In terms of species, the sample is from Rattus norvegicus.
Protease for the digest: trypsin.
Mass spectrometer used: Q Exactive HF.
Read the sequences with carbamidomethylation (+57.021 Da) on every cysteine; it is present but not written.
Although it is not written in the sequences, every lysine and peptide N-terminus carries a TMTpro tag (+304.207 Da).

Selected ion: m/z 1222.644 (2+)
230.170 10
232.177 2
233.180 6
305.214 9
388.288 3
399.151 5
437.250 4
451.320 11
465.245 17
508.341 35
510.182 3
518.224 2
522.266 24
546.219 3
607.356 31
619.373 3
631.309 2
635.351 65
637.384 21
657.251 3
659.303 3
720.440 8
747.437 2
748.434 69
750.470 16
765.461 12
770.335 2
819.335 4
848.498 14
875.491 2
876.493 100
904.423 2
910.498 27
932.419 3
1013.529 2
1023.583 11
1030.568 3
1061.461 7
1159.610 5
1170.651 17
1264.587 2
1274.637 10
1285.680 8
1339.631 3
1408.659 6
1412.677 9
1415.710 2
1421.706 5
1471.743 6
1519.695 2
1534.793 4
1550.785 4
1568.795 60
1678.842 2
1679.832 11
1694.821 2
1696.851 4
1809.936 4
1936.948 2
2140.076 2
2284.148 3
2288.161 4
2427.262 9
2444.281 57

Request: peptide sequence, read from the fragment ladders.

Given a precursor m/z of 1222.644 and a charge of 2+, the neutral mass equals 2443.273 Da.

y ladder, read from the C-terminal end, beginning with water plus a proton (19.018):
y1 451.320: +432.302 = K(+304.21)
y2 508.341: +57.021 = G
y3 637.384: +129.043 = E
y4 750.470: +113.086 = L/I
y5 910.498: +160.028 = C(+57.02)
y6 1023.583: +113.085 = L/I
y7 1170.651: +147.068 = F
y8 1285.680: +115.029 = D
y(n) 1471.743: +186.063 = a gap consistent with W, or A + D, or E + G
y(n) 1568.795: +97.052 = P
y(n) 1696.851: +128.056 = Q
y(n) 1809.936: +113.085 = L/I
The gap from the last y ion to the whole peptide (MH+) is 634.34, which corresponds to a gap, not read here

Start at 1.007 (a proton) and follow the b series from the N-terminus:
b1 465.245: +464.238 = C(+57.02) with the terminal +304.21
b2 522.266: +57.021 = G
b3 635.351: +113.085 = L/I
b4 748.434: +113.083 = L/I
b5 876.493: +128.059 = Q
b7 1030.568: +154.075 = a gap consistent with G + P
b8 1159.610: +129.042 = E
b9 1274.637: +115.027 = D
b10 1421.706: +147.069 = F
b11 1534.793: +113.087 = L/I
b12 1694.821: +160.028 = C(+57.02)
b14 1936.948: +242.127 = a gap consistent with E + L/I
Going from the last b ion to the whole peptide (MH+ minus water): 489.32 = a gap consistent with G + K(+304.21)

The complement of y 1471.743 lies 57.02 from b 1030.568: G

The peptide that matches is CGIIQPGEDFLCLEGK, with a calculated mass of 2443.274 Da. Note that the steps do not separate L from I.

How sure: confident
Peaks accounted for:
451.320,y1
508.341,y2
637.384,y3
750.470,y4
910.498,y5
1023.583,y6
1170.651,y7
1285.680,y8
1471.743,y10
1568.795,y11
1696.851,y12
1809.936,y13
465.245,b1
522.266,b2
635.351,b3
748.434,b4
876.493,b5
1030.568,b7
1159.610,b8
1274.637,b9
1421.706,b10
1534.793,b11
1694.821,b12
1936.948,b14
619.373,y3-18
1550.785,y11-18
1678.842,y12-18
1679.832,y12-17
437.250,a1
607.356,a3
720.440,a4
848.498,a5
2444.281,precursor
399.151,internal-PGED
546.219,internal-PGEDF
659.303,internal-PGEDFL
305.214,intact tag